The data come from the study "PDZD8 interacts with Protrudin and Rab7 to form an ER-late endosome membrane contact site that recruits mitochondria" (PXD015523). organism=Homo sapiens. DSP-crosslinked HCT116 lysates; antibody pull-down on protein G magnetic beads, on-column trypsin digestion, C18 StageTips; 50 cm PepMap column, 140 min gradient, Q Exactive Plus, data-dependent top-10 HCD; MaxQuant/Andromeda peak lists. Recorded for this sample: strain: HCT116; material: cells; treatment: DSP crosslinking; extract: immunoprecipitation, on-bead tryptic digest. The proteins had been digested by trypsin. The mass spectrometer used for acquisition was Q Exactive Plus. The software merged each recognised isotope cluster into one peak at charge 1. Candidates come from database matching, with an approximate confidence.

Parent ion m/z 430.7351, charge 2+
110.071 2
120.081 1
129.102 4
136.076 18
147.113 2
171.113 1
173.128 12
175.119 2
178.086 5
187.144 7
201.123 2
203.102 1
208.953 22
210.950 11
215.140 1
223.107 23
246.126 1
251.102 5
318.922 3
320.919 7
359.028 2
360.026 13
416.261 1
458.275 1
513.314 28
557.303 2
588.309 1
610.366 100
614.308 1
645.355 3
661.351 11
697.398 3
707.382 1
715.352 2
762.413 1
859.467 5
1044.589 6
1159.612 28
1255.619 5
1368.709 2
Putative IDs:
#1 YSPPIQR (prob. 0.99)
Chemical formula: C39H61N11O11
Share of listed intensity explained: 52%
Protein: Serine/arginine repetitive matrix protein 1 (SRRM1, Q8IYB3)
Location: 596-602
Protein's organism: Homo sapiens
Order not shown by the fragments: I5-Q6
Peaks accounted for:
  136.076 Imm-Y
  175.119 y1
  223.107 a2
  251.102 b2
  416.261 y3
  513.314 y4
  610.366 y5
  697.398 y6